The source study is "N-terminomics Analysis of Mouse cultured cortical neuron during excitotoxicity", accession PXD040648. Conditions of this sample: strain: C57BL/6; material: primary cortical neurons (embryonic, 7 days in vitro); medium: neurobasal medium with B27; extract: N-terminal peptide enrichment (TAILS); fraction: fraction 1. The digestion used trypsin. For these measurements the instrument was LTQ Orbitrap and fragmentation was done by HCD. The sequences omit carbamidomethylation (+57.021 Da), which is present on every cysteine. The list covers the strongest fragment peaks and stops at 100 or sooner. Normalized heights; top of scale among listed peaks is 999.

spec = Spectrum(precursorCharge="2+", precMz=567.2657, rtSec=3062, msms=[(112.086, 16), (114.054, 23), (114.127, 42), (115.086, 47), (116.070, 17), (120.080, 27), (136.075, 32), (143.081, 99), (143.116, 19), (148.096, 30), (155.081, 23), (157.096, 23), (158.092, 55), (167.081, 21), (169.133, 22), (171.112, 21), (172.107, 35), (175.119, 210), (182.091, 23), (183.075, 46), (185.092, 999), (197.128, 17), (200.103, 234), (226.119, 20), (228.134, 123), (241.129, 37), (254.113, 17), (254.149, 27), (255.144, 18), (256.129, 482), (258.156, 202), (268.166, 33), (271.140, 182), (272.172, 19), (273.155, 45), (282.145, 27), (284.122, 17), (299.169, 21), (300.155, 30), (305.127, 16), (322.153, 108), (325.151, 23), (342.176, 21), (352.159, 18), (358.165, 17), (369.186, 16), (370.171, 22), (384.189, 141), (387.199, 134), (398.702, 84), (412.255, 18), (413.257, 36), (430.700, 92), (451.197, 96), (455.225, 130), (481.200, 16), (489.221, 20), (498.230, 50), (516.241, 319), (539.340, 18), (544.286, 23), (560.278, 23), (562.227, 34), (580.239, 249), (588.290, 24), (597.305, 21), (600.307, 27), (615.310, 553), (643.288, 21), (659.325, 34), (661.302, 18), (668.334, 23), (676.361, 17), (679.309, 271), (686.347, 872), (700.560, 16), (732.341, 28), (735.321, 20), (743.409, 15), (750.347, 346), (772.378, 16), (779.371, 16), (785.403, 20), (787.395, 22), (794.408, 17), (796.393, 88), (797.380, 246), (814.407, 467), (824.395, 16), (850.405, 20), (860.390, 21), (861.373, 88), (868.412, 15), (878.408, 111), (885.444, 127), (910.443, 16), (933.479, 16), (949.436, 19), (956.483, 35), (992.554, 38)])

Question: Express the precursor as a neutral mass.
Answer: The value is 1132.517 Da, the product of (m/z − 1.00728) and 2.

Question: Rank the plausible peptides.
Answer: (ac)-AAAQAVEEM(ox)R, 0.99

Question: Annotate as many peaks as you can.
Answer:
175.12,y1
322.15,y2
451.20,y3
580.24,y4
679.31,y5
750.35,y6
878.41,y7
949.44,y8
114.05,b1
185.09,b2
256.13,b3
384.19,b4
455.23,b5
158.09,y1-NH3
258.16,y2-CH4SO
305.13,y2-NH3
387.20,y3-CH4SO
516.24,y4-CH4SO
562.23,y4-H2O
615.31,y5-CH4SO
661.30,y5-H2O
686.35,y6-CH4SO
732.34,y6-H2O
814.41,y7-CH4SO
860.39,y7-H2O
861.37,y7-NH3
430.70,y7-H2O++
885.44,y8-CH4SO
956.48,y9-CH4SO
167.08,b2-H2O
157.10,a2
228.13,a3
115.09,int AA-CO
143.08,int AA
143.12,int AV-CO
171.11,int AV
172.11,int AQ-CO
200.10,int AQ
271.14,int AAQ
282.15,int AVE-H2O
299.17,int QAV
300.16,int AVE
342.18,int AAQA
112.09,imm(R-NH3)

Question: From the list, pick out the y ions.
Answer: y1, y2, y3, y4, y5, y6, y7 and y8.

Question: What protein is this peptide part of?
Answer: DNA-directed RNA polymerases I and III subunit RPAC1 (Polr1c, P52432), residues 2 to 11.

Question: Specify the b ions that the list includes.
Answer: b1, b2, b3, b4 and b5.